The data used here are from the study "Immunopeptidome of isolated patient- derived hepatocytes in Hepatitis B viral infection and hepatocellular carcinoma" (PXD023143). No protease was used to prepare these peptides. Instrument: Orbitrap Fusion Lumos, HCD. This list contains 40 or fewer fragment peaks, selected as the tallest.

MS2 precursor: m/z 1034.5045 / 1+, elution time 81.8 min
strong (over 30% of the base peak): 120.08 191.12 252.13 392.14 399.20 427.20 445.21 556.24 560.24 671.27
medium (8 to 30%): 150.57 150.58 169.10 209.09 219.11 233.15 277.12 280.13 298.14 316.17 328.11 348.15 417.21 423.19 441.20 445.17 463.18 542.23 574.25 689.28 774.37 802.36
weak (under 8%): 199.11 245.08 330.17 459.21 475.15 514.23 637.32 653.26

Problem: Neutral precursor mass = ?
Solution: The calculation (m/z − 1.00728) × 1 returns 1033.497 Da.

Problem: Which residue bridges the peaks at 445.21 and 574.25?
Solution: Peak-to-peak difference 129.04; matches glutamate (E), residue mass 129.04.

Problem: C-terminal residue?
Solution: Leucine or isoleucine, symbol L/I.

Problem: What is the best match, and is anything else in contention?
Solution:
1) EPAFEDITL (confidence 99%)

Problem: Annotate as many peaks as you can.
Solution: 120.08 = imm F, 199.11 = a2, 233.15 = y2, 298.14 = b3, 316.17 = int(PAF), 330.17 = int(DIT), 348.15 = int(AFE), 392.14 = int(FED), 417.21 = a4, 427.20 = b4-H2O, 445.21 = b4, 459.21 = int(EDIT), 463.18 = int(AFED), 556.24 = b5-H2O, 560.24 = int(PAFED), 574.25 = b5, 671.27 = b6-H2O, 689.28 = b6, 774.37 = a7, 802.36 = b7

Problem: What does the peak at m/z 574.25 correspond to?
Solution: m/z: 574.25 | Ion: b5 | Description: the first 5 residues (EPAFE), charge 1+

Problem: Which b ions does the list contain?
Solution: b3, b4, b5, b6 and b7.

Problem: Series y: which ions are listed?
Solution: y2.

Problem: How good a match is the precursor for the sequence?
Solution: By calculation the m/z is 1034.5041, which means an error of +0.4 ppm.